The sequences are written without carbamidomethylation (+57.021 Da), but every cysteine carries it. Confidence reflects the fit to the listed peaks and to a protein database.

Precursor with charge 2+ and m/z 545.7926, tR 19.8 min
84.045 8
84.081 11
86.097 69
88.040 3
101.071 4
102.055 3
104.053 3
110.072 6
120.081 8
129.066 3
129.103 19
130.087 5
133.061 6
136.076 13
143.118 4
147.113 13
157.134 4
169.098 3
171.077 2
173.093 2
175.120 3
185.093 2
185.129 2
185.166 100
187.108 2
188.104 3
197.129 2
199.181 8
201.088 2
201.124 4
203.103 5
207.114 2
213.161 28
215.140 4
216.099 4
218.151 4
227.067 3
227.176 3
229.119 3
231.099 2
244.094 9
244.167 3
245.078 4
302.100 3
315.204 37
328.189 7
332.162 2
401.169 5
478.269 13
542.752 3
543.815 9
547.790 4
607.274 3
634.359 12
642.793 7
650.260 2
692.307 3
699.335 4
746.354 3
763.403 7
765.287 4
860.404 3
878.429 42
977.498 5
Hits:
#1 LVDEGVYPAK (very strong)
Modified residues: none
Calculated mass: 1089.5706 Da
Share of listed intensity explained: 74%
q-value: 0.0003
Neutral mass: 1089.571 Da
Stretches of unproven order: G5-V6
Fragment matches:
y1	147.113
y2	218.151
y3	315.204
y4	478.269
y6	634.359
y7	763.403
y8	878.429
y9	977.498
b2	213.161
b3	328.189
y1-H2O	129.103
y1-NH3	130.087
y2-NH3	201.124
a2	185.166
internal PA	169.098
internal DE-H2O	227.067
internal DE	245.078
internal DEG	302.100
internal YPA	332.162
internal VDEG	401.169
E-H2O immonium	84.045
K-NH3 immonium	84.081
L/I immonium	86.097
D immonium	88.040
E immonium	102.055
Y immonium	136.076

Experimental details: The digest was prepared with trypsin. Fragmentation: HCD; instrument: Orbitrap Fusion Lumos.